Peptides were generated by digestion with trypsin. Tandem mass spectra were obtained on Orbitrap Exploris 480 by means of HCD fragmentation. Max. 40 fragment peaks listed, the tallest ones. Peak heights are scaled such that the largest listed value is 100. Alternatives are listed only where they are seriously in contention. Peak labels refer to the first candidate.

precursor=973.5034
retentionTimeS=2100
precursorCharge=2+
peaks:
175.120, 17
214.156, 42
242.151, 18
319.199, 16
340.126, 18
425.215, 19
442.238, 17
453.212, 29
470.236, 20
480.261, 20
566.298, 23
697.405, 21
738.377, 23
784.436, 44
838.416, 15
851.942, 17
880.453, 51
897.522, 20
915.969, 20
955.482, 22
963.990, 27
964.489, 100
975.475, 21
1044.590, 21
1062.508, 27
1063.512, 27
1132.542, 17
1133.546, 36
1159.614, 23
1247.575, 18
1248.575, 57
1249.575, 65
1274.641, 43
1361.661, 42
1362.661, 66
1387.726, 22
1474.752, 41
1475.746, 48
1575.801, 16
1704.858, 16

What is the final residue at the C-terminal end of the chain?
Lysine, written K.

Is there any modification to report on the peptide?
No, there is none to report.

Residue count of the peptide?
The peptide is 18 residues long.

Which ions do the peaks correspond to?
ion	m/z
y3+	319.199
y7+	697.405
y8+	784.436
y9+	897.522
y10+	1044.590
y11+	1159.614
y12+	1274.641
y13+	1387.726
y14+	1474.752
y15+	1575.801
y16+	1704.858
b2+	242.151
a2+	214.156
precursor-H2O++	964.489
y14+ 13C	1475.746

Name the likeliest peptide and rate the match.
QIETSLDDFISGHALTAK
Probability correct: 99%
Alternative assignments: -
Apparently also in the isolation window: NAGGGLLLDASHDLEAAYR [z=2] - y1+ 175.120, b6+ 470.236, y4+ 480.261, y10+ 1132.542, y11+ 1247.575